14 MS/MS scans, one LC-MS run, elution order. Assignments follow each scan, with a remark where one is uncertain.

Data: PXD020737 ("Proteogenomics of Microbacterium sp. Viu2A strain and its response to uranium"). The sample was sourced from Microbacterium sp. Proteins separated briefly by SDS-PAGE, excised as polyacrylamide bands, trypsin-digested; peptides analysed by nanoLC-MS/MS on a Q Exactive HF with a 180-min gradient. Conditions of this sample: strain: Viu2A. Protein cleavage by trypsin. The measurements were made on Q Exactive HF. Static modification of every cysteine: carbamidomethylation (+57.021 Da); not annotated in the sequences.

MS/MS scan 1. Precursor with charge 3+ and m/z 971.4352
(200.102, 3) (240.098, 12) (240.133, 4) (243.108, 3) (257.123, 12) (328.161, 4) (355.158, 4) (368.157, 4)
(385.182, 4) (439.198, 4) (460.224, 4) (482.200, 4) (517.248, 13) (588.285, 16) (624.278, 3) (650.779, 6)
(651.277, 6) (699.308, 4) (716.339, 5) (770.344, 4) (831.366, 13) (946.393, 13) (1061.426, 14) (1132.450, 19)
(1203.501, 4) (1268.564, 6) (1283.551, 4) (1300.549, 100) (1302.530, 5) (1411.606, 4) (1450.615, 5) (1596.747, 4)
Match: no peptide assigned

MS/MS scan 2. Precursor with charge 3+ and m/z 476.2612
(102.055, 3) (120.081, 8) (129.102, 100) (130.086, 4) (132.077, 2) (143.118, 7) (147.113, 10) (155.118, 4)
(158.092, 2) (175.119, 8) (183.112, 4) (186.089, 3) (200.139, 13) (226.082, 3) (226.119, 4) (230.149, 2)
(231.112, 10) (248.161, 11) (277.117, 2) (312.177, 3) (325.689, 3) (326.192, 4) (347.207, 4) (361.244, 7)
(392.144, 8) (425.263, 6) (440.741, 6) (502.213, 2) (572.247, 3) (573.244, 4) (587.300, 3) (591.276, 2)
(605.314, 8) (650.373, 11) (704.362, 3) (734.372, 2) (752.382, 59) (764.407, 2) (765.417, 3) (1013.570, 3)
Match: unknown

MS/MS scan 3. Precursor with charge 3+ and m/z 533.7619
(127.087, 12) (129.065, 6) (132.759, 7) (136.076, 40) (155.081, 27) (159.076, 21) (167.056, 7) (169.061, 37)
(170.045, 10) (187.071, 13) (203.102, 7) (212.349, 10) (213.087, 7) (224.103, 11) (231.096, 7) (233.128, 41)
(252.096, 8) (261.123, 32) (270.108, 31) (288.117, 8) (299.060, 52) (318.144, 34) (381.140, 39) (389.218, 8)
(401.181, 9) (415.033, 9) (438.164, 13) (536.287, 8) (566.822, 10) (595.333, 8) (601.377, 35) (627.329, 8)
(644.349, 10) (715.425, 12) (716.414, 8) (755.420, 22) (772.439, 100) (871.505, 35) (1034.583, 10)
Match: unidentified

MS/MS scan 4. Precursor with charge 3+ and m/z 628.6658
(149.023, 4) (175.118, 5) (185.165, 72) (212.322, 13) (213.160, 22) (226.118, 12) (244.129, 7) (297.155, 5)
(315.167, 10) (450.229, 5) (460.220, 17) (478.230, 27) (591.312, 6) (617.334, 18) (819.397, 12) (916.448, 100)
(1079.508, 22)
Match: unknown

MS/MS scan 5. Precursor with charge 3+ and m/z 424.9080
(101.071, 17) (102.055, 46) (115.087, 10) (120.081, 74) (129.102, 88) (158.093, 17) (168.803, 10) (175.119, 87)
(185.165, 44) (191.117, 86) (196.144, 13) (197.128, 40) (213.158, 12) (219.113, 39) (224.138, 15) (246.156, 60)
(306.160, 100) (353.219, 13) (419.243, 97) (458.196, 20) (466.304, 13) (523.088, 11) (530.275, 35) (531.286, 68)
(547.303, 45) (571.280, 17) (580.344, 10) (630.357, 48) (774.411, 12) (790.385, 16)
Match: no peptide assigned

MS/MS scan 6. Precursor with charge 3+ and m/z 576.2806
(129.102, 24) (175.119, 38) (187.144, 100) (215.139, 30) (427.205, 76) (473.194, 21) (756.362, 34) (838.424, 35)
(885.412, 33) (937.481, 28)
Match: QKLDDEIEDTIHDR
Reliability: 90%
Peak annotations:
* 175.119 = y1
* 187.144 = internal TI-CO
* 215.139 = internal TI
* 427.205 = y3
* 756.362 = y6
* 885.412 = y7

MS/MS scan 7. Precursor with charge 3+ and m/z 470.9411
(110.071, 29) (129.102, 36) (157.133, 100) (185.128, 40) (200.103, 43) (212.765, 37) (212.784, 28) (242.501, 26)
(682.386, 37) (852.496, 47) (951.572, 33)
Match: LAQFVAVHEVGLK
Reliability: 90%
Peak annotations:
* 110.071 = immonium H
* 129.102 = y1-H2O
* 157.133 = a2
* 185.128 = b2
* 200.103 = internal AQ
* 682.386 = y6
* 852.496 = y8
* 951.572 = y9

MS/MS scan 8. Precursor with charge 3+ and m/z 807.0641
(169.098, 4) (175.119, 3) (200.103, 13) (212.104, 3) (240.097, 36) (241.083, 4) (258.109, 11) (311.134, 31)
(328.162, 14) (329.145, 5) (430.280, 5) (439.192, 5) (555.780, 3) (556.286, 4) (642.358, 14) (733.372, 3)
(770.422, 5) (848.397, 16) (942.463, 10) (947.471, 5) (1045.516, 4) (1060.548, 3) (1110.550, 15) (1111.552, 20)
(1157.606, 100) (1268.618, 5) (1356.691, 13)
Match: no peptide assigned

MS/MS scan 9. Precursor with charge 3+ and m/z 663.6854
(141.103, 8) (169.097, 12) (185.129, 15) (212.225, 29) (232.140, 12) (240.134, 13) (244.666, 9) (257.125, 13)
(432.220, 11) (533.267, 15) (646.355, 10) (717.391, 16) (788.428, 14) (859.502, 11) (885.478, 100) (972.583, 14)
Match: IAANGAVTYTAAPAALTAEGR
Reliability: 90%
Peak annotations:
* 141.103 = internal AP-CO
* 169.097 = internal AP
* 185.129 = b2
* 232.140 = y2
* 240.134 = internal AAP
* 257.125 = internal AAN
* 432.220 = y4
* 533.267 = y5
* 646.355 = y6
* 717.391 = y7
* 788.428 = y8
* 885.478 = y9

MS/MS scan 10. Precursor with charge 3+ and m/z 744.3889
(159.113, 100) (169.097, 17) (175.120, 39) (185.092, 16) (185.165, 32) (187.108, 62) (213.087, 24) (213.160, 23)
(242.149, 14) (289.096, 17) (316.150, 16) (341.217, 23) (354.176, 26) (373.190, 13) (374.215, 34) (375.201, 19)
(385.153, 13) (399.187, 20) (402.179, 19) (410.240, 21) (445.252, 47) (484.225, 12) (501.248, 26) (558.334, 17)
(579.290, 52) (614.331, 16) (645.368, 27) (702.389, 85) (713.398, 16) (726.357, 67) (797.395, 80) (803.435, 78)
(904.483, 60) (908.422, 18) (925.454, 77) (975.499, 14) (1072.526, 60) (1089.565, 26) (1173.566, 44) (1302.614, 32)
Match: unidentified
A peptide near this m/z would explain some peaks: VIQCIVFDPAGQTTGSLAGAAR (3+), giving y1 175.120, b2 213.160, b3 341.217, y4 374.215, y5 445.252, b4 501.248, y6 558.334, b5 614.331, y7 645.368, y8 702.389, b6 713.398, y9 803.435, y10 904.483, b8 975.499, y12 1089.565

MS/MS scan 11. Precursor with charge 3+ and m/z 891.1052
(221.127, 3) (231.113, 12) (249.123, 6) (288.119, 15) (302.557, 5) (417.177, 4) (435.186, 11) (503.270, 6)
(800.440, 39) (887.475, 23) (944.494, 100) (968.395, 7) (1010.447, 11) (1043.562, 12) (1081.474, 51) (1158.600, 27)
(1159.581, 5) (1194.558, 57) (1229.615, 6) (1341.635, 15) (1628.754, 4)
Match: unknown

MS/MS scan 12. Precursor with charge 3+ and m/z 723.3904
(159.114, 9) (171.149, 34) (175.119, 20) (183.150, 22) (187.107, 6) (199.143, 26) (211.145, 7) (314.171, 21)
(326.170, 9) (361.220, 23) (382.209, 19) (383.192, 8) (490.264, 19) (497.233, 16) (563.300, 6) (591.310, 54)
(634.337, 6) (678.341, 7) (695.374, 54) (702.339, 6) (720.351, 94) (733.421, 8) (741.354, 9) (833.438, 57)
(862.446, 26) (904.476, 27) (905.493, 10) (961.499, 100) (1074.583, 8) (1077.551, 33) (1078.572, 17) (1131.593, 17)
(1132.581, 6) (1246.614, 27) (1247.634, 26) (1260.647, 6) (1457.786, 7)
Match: no reliable match

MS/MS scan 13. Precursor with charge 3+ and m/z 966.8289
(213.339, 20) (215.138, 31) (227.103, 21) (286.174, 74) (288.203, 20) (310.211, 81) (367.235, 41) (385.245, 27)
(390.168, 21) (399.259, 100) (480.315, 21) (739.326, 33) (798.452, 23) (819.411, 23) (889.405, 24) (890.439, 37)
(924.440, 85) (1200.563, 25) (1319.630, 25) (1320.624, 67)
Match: unknown

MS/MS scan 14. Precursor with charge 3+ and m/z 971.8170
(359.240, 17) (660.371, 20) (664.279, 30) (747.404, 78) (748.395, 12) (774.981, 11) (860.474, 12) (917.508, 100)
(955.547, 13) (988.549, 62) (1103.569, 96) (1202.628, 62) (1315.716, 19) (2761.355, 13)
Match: unknown